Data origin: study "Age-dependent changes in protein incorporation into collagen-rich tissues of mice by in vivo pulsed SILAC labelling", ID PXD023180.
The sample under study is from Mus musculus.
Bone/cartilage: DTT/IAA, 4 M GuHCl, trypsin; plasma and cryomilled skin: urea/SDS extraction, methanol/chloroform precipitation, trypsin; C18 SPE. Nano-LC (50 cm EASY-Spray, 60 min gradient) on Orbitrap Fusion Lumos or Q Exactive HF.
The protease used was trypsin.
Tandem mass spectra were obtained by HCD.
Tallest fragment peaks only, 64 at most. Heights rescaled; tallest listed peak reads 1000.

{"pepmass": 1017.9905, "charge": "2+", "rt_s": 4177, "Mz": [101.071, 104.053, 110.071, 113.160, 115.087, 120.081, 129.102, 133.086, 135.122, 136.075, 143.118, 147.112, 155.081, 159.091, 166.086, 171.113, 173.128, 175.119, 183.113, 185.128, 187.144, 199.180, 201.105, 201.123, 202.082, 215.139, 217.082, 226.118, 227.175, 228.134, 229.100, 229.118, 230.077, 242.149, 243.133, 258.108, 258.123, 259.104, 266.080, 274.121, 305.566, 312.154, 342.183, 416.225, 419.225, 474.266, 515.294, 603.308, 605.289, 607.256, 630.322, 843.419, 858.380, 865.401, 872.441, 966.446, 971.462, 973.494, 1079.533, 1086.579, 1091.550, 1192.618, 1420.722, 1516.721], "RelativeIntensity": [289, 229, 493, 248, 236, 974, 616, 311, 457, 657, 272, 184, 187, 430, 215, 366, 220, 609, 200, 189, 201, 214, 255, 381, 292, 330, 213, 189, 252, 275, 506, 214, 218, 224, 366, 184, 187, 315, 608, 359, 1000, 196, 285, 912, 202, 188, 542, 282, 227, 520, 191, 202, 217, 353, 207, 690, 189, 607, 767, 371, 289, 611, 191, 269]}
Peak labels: Imm-F 120.081, Imm-W 159.091, y1 175.119, b2 202.082, b3 259.104, internal DVP 312.154, y4 416.225, y5 515.294, y6 630.322, y8 872.441, y9 973.494, y10 1086.579, y13 1516.721
Hits:
1. NSGFLDEWLTLEDVPSGR, 0.99
Mods: none
Calculated mass: 2033.9694 Da
Mass error: -1.5 ppm
Source protein: Extended synaptotagmin-1 (Esyt1, Q3U7R1)
Protein positions: 730-747
Taxon: Mus musculus
Precursor neutral mass: 2033.966 Da
Peptide ends: one end was not made by the enzyme